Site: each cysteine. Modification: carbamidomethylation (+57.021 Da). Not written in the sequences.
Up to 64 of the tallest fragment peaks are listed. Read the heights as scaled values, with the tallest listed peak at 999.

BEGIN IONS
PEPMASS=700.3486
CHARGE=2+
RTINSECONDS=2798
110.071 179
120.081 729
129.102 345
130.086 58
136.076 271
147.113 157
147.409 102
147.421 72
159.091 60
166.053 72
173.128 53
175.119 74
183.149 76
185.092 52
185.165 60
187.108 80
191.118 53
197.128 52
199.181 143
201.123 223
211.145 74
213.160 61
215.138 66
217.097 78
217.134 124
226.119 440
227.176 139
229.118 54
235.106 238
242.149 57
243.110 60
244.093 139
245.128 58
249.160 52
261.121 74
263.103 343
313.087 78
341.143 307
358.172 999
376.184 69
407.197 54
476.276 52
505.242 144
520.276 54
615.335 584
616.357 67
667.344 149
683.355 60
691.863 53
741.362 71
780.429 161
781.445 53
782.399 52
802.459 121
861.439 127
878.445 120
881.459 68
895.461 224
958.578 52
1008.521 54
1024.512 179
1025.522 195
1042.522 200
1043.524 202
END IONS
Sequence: FDIYDKLFPQN
Conf.: confident
Chemical formula: C67H94N14O19
Monoisotopic mass: 1398.6820 Da
Bond coverage: 6 of 10
Precursor neutral mass: 1398.683 Da
Peak identities: 120.081: F immonium, 136.076: Y immonium, 201.123: DI-CO internal, 217.134: FP-CO internal, 226.119: PQ internal, 229.118: DI internal, 235.106: a2, 243.110: y2-H2O, 244.093: y2-NH3, 245.128: FP internal, 261.121: y2, 263.103: b2, 341.143: y3-NH3, 358.172: y3, 376.184: b3, 407.197: YDK internal, 505.242: y4, 520.276: IYDK internal, 861.439: y7, 878.445: b7-NH3, 895.461: b7, 1024.512: y8, 1025.522: b8-NH3, 1042.522: b8, 1043.524: b8 iso1

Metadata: Conditions of this sample: run type: standard; material: synthetic tryptic peptide pool. Note that the data were acquired on Orbitrap Fusion ETD with HCD fragmentation. Origin: chemical peptide synthesis.